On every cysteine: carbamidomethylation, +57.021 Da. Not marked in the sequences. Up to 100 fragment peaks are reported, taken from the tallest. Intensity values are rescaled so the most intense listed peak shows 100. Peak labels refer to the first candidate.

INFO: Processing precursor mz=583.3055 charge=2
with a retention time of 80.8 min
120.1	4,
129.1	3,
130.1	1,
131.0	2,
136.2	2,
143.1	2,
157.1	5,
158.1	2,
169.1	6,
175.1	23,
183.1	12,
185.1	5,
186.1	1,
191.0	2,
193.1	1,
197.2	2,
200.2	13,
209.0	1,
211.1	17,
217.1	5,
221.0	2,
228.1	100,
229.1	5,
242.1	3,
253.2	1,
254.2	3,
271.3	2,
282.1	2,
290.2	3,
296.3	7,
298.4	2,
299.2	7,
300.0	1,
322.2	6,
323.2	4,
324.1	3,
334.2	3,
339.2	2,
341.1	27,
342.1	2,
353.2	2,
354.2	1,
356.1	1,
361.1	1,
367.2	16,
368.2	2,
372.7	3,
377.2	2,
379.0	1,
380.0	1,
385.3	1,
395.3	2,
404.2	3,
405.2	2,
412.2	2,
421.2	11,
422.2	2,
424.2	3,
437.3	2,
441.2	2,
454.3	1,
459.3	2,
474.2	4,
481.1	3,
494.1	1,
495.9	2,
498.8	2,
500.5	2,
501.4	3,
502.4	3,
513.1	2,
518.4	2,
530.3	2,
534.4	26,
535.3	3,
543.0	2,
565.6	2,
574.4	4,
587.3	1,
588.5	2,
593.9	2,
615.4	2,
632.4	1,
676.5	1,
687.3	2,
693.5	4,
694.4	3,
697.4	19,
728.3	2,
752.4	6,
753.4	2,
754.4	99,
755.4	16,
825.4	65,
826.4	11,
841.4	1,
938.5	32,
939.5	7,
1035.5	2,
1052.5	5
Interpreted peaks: 136.2 = immonium Y; 157.1 = y1-H2O+; 175.1 = y1+; 200.2 = a2+; 211.1 = b2-NH3+; 228.1 = b2+; 290.2 = y2+; 341.1 = b3+; 395.3 = b4-NH3+; 421.2 = y3+; 422.2 = y3+ isotope; 534.4 = y4+; 535.3 = y4+ isotope; 574.4 = precursor-H2O++; 615.4 = b6-NH3+; 697.4 = y5+; 754.4 = y6+; 755.4 = y6+ isotope; 825.4 = y7+; 826.4 = y7+ isotope; 938.5 = y8+; 939.5 = y8+ isotope; 1035.5 = y9-NH3+; 1052.5 = y9+
Suggested sequence: LNLAGYIMDR [99%]
Calculated monoisotopic mass: 1164.5961 Da
Share of listed intensity explained: 70%
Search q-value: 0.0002
Neutral mass: 1164.596 Da

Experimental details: The study covers Rhizobium sp. Leaf68 and Sphingomonas sp. Leaf257. The protease used was trypsin. Note that the data were acquired on Orbitrap Fusion with HCD fragmentation. Fragments were measured at unit resolution, so match them within 0.5 m/z.